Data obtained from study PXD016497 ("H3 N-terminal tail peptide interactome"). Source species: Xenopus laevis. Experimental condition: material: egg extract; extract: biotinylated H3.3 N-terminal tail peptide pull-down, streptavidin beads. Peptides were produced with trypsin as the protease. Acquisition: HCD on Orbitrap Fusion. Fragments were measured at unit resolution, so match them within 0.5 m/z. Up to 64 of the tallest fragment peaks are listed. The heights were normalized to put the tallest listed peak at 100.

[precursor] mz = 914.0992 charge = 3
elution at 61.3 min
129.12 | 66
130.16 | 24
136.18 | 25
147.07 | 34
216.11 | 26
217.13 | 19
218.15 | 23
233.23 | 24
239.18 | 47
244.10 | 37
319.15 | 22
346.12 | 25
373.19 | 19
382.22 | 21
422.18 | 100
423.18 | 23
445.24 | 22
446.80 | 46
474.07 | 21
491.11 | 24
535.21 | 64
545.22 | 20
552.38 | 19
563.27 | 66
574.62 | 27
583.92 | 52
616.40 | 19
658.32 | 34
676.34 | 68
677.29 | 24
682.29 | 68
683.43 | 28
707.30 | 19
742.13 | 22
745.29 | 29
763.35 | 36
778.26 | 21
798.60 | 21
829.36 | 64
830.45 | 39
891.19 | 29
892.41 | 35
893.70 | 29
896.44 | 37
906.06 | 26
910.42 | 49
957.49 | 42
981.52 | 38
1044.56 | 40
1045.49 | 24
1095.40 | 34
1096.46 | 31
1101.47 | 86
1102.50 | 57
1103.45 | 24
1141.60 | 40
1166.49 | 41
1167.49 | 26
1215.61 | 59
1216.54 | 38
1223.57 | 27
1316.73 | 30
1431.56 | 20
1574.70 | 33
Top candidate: HTGPGILSM[Oxidation]ANAGSNTNGSQFFICTAK (prob. 0.99)
Modifications: oxidation on M9; Bond coverage: 21 of 26; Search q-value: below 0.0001; Neutral mass: 2739.276 Da; Order taken from the database: H1-T2, G3-I6, S14-N15
Interpreted peaks:
129.12 | 66 y1-H2O+
130.16 | 24 ?
136.18 | 25 ?
147.07 | 34 y1+
216.11 | 26 ?
217.13 | 19 ?
218.15 | 23 y2+
233.23 | 24 ?
239.18 | 47 b2+
244.10 | 37 ?
319.15 | 22 y3+
346.12 | 25 ?
373.19 | 19 ?
382.22 | 21 b8++
422.18 | 100 y4+
423.18 | 23 y4+ isotope
445.24 | 22 ?
446.80 | 46 ?
474.07 | 21 ?
491.11 | 24 b10++
535.21 | 64 y5+
545.22 | 20 b6-H2O+
552.38 | 19 ?
563.27 | 66 b6+
574.62 | 27 ?
583.92 | 52 b12++
616.40 | 19 ?
658.32 | 34 b7-H2O+
676.34 | 68 b7+
677.29 | 24 b7+ isotope
682.29 | 68 y6+
683.43 | 28 y6+ isotope
707.30 | 19 y13-NH3++ or y13-H2O++
742.13 | 22 ?
745.29 | 29 b8-H2O+
763.35 | 36 b8+ or b16++
778.26 | 21 ?
798.60 | 21 ?
829.36 | 64 y7+
830.45 | 39 y7+ isotope
891.19 | 29 ?
892.41 | 35 b19++ or b9-H2O+
893.70 | 29 ?
896.44 | 37 ?
906.06 | 26 ?
910.42 | 49 b9+
957.49 | 42 y8+
981.52 | 38 b10+
1044.56 | 40 y9+
1045.49 | 24 y9+ isotope
1095.40 | 34 b11+
1096.46 | 31 ?
1101.47 | 86 y10+
1102.50 | 57 y10+ isotope
1103.45 | 24 ?
1141.60 | 40 ?
1166.49 | 41 b12+
1167.49 | 26 b12+ isotope
1215.61 | 59 y11+
1216.54 | 38 y11+ isotope
1223.57 | 27 b13+
1316.73 | 30 y12+
1431.56 | 20 ?
1574.70 | 33 y15+